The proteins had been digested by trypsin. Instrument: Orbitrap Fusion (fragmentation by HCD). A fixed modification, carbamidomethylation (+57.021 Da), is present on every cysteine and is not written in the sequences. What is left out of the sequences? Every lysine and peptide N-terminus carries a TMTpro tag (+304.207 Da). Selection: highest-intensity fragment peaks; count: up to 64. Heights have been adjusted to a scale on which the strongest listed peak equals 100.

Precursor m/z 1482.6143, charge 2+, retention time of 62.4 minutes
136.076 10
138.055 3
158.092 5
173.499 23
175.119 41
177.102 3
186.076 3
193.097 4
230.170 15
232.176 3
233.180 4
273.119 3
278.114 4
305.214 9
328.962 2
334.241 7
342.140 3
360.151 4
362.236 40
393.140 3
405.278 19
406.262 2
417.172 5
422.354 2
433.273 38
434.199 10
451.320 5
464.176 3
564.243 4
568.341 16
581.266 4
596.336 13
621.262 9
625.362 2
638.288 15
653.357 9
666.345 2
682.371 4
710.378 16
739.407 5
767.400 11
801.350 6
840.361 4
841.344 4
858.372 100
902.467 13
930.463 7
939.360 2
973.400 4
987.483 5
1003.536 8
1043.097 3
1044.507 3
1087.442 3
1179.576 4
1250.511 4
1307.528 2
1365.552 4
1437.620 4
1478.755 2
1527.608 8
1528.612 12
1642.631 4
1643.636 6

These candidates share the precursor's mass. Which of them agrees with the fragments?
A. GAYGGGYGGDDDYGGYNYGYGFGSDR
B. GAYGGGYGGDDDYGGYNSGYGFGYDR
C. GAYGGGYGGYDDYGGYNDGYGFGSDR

GAYGGGYGGYDDYGGYNDGYGFGSDR, choice C. Matched ions (b and y): 15 for A, 10 for B and 22 for C.

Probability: 0.99
Marked peaks: 175.119: y1, 434.199: y4, 581.266: y5, 638.288: y6, 801.350: y7, 858.372: y8, 973.400: y9, 1087.442: y10, 1250.511: y11, 1307.528: y12, 1527.608: y14, 1642.631: y15, 362.236: b1, 433.273: b2, 596.336: b3, 653.357: b4, 710.378: b5, 767.400: b6, 930.463: b7, 987.483: b8, 1044.507: b9, 1437.620: b12, 158.092: y1-NH3, 273.119: y2-NH3, 360.151: y3-NH3, 417.172: y4-NH3, 564.243: y5-NH3, 621.262: y6-NH3, 840.361: y8-H2O, 841.344: y8-NH3, 334.241: a1, 405.278: a2, 568.341: a3, 625.362: a4, 739.407: a6, 902.467: a7, 278.114: int YN, 393.140: int YND, 136.076: Y immonium, 305.214: tag ion, 1528.612: y14 iso1, 1643.636: y15 iso1